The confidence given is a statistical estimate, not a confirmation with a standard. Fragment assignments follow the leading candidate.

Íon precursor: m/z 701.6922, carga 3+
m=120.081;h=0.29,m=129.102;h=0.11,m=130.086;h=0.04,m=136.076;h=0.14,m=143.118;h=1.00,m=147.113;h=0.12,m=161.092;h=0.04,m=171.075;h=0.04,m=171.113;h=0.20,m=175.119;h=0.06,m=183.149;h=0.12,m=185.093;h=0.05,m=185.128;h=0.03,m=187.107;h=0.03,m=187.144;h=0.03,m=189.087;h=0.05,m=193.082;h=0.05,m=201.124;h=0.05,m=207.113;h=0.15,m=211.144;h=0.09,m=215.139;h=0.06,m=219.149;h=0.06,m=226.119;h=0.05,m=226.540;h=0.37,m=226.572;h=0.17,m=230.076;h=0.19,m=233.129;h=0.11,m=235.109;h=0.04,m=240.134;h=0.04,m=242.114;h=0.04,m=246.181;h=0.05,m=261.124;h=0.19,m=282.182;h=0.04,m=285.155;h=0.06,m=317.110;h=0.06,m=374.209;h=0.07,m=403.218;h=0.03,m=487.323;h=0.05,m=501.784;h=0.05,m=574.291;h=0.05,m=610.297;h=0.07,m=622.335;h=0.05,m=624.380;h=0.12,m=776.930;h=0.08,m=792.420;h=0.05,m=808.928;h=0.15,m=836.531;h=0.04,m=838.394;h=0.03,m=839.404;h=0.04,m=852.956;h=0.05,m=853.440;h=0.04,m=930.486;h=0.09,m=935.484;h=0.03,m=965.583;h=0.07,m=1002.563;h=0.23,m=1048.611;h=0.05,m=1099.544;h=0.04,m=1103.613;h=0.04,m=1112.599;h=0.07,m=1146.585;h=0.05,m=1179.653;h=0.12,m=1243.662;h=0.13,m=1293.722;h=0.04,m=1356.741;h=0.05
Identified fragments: y(1) +K = 147.113; y(2) +V = 246.181; y(4) +QL = 487.323; y(5) +H = 624.380; y(7) +LV = 836.531; y(8) +E = 965.583; y(9) +M[Oxidation] = 1112.599; y(10) +M = 1243.662; y(10)(2+) = 622.335; y(11) +I = 1356.741; y(13)(2+) +PY = 808.928; b(2) +GI = 171.113; b(3) +N = 285.155; y(1)-18 = 129.102; y(1)-17 = 130.086; y(9)-64 = 1048.611; y(10)-64 = 1179.653; y(13)-64(2+) = 776.930; a(2) = 143.118; NDS internal = 317.110; PYI internal = 374.209; immonium Y = 136.076
Likeliest peptide: GINDSPYIMM[Oxidation]ELVHQLVK (prob. 95%); GINDSPYIM[Oxidation]MELVHQLVK (prob. 5%)
Elemental formula: C93H151N23O28S2
Calculated mass: 2102.0540 Da
Precursor error: +0.4 ppm
Share of listed intensity explained: 46%
Bonds covered: 12 of 17
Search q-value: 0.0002
Observed mass: 2102.055 Da

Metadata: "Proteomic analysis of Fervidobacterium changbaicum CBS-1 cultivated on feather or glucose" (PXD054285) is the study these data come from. This sample is of Fervidobacterium changbaicum origin. The sample: strain: CBS-1; genome: CP026721. Proteolysis was carried out with trypsin. The spectra were recorded on Orbitrap Exploris 480.